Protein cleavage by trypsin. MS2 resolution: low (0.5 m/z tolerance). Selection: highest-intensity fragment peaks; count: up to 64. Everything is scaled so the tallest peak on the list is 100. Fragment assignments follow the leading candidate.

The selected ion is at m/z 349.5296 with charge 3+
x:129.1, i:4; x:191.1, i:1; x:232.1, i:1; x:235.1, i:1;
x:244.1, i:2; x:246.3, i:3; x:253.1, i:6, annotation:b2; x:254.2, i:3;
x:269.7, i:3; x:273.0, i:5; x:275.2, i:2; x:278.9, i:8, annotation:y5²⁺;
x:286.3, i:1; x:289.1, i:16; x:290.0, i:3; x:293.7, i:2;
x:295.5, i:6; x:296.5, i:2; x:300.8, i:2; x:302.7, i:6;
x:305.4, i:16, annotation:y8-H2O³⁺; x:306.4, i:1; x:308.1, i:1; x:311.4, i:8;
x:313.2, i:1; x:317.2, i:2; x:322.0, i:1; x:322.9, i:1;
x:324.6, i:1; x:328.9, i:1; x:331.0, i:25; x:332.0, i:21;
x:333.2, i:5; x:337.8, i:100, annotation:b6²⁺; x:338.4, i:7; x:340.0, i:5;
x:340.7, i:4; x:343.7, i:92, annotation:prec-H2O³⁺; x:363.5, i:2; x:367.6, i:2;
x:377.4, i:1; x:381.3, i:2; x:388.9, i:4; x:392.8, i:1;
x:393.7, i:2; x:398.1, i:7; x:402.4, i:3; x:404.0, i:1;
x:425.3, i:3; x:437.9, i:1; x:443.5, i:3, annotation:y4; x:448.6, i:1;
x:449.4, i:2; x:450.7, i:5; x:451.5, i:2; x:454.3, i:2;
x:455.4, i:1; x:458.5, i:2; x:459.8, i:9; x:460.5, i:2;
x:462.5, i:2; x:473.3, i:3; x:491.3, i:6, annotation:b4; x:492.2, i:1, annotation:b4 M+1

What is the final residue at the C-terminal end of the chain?
Lysine (K).

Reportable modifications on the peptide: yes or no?
No.

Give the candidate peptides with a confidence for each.
DHTHLAKPK - fairly confident, 85%

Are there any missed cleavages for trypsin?
Missed cleavages: none.

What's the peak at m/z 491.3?
The ion b4 accounts for m/z 491.3: the first 4 residues (DHTH), charge 1+.

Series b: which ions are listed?
b2, b4 and b6.

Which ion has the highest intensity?
m/z 337.8 is identified as b6²⁺, representing the first 6 residues (DHTHLA), charge 2+.